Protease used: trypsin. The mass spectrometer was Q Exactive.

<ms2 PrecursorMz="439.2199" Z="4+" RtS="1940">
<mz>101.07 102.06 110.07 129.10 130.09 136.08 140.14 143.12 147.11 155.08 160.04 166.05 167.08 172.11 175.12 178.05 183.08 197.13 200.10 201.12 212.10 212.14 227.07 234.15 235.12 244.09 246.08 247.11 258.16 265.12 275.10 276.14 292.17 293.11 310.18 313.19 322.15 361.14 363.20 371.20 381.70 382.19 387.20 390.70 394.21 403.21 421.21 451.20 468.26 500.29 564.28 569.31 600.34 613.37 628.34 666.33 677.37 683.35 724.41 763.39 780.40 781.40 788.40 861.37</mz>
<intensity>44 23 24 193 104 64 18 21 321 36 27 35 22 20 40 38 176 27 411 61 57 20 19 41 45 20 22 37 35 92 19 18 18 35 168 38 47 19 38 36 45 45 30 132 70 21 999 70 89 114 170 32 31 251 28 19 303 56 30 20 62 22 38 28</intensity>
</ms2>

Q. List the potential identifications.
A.
#1 M(ox)KVQDQDLPNTPHSK (high)

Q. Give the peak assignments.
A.
imm. Q 101.07
imm. H 110.07
y1-H2O 129.10
y1-NH3 130.09
y1 147.11
b2-CH4SO 212.14
y2 234.15
b2 276.14
PHS internal 322.15
y3 371.20
y7-H2O++ 381.70
y7-NH3++ 382.19
y7++ 390.70
y4 468.26
y5 569.31
y6-NH3 666.33
y6 683.35
y7 780.40
b7 861.37